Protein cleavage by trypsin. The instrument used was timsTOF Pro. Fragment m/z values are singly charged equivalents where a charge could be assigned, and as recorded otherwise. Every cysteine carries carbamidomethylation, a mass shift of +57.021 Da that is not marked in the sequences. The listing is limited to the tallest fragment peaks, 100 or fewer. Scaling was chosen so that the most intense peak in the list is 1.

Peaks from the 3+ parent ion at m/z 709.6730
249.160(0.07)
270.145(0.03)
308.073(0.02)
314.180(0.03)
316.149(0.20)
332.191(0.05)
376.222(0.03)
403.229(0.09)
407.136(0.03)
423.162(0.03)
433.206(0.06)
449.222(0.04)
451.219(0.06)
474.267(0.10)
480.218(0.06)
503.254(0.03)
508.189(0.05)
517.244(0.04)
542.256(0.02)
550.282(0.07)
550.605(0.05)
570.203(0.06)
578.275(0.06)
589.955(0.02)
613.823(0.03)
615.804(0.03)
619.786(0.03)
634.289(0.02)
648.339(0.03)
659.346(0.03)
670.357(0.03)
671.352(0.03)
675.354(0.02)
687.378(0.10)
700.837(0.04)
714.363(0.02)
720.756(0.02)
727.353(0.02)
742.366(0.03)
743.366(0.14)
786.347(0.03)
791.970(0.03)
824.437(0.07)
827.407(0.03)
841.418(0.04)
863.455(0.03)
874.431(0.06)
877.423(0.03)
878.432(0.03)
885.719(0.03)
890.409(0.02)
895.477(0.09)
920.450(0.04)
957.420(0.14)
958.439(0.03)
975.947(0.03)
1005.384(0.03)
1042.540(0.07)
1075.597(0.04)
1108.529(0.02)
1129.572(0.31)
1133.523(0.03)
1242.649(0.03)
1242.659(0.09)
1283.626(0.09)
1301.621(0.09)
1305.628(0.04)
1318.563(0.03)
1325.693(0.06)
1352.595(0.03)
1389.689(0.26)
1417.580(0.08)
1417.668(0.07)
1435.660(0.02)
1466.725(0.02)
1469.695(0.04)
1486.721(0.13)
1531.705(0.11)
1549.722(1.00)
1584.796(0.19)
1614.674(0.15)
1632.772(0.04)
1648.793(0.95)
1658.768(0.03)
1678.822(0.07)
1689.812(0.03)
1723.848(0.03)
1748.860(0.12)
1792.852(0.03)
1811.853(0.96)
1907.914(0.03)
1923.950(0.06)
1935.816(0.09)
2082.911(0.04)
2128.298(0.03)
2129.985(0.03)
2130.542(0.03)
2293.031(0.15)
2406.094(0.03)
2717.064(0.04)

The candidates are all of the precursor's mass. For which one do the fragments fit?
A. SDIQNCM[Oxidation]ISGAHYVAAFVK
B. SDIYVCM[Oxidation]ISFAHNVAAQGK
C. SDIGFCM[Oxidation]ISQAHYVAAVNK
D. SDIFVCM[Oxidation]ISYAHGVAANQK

It's B: SDIYVCM[Oxidation]ISFAHNVAAQGK. How many b and y ions does each candidate match? 2 for A, 15 for B, 2 for C and 5 for D.

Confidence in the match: 99%
Assigned peaks: 308.073: CM[Oxidation] internal | 314.180: y3-H2O+ | 316.149: b3+ | 332.191: y3+ | 376.222: IYV internal | 403.229: y4+ | 474.267: y5+ | 508.189: CM[Oxidation]IS internal | 550.282: a5+ | 570.203: YVCM[Oxidation] internal | 578.275: b5+ | 670.357: y7-NH3+ | 687.378: y7+ | 824.437: y8+ | 895.477: y9+ | 1042.540: y10+ | 1129.572: y11+ | 1242.659: y12+ | 1325.693: y13-CH4SO+ | 1389.689: y13+ | 1531.705: y14-H2O+ | 1549.722: y14+ | 1584.796: y15-CH4SO+ | 1648.793: y15+ | 1811.853: y16+ | 1907.914: y17-NH3+